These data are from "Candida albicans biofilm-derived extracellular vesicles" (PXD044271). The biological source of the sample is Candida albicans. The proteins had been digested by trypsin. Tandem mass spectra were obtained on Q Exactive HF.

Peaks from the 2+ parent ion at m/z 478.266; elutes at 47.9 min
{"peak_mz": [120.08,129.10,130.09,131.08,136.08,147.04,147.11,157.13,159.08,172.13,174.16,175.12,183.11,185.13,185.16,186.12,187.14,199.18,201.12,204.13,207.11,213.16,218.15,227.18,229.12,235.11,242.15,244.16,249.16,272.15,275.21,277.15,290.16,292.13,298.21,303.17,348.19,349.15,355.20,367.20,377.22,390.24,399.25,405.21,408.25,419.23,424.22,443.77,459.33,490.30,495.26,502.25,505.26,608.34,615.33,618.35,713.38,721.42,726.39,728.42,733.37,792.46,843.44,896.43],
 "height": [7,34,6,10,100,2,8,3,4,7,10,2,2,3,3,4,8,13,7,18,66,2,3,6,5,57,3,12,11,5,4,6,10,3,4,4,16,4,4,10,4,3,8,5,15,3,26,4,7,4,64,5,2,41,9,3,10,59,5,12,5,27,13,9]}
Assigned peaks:
mz,ion
147.11,y1+ +K
204.13,y2+ +G
367.20,y3+ +Y
424.22,y4+ +G
495.26,y5+ +A
608.34,y6+ +I
721.42,y7+ +L
792.46,y8+ +A
235.11,b2+ +YA
348.19,b3+ +L
129.10,y1-H2O+
130.09,y1-NH3+
186.12,y2-H2O+
207.11,a2+
157.13,internal AL-CO
185.13,internal AL
199.18,internal LI-CO
227.18,internal LI
242.15,internal IAG
292.13,internal AGY
298.21,internal ALI
349.15,internal AGYG
405.21,internal IAGY
136.08,imm Y
Ranking: {"YALIAGYGK": "very strong"}
Calculated monoisotopic mass: 954.5175 Da
Explained intensity: 70%
Cleavages seen: 8 of 8
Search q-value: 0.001
From protein: Lipid-binding protein (PIL1, A0A1D8PDD1)
Residues: 213-221
Taxon: Candida albicans
Precursor neutral mass: 954.517 Da
Residues the ladder does not order: none
Likely interfering peptide: SAYIVYDLDDKK, charge 3, m/z 477.25; its peaks: b2+ 159.08, y2+ 275.21, y4+ 505.26, y5+ 618.35, y6+ 733.37, y7+ 896.43